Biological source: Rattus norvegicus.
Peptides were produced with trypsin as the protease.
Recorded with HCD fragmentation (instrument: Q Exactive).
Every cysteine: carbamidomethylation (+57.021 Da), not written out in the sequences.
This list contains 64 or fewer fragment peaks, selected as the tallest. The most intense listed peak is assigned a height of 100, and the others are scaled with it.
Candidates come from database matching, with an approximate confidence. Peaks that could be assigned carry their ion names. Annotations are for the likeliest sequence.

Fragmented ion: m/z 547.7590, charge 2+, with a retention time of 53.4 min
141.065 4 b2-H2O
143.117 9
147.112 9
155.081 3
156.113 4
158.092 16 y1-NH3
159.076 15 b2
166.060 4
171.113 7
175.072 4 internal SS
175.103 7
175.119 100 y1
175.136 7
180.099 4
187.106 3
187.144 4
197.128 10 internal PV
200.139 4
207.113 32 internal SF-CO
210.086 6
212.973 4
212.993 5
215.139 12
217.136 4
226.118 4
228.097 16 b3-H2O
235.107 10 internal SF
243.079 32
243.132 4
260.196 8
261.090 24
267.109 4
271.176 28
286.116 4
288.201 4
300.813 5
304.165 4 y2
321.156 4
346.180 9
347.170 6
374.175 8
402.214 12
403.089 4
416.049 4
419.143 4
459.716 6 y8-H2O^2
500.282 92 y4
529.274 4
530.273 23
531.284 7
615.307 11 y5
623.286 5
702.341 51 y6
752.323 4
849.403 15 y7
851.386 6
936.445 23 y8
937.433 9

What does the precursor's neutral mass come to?
1093.503 Da, found by subtracting 1.00728 from the m/z and multiplying the difference by 2.

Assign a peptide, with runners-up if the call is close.
ASSFSDPVER
Posterior probability: 0.99
Not ruled out: -

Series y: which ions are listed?
y1, y2, y4, y5, y6, y7 and y8.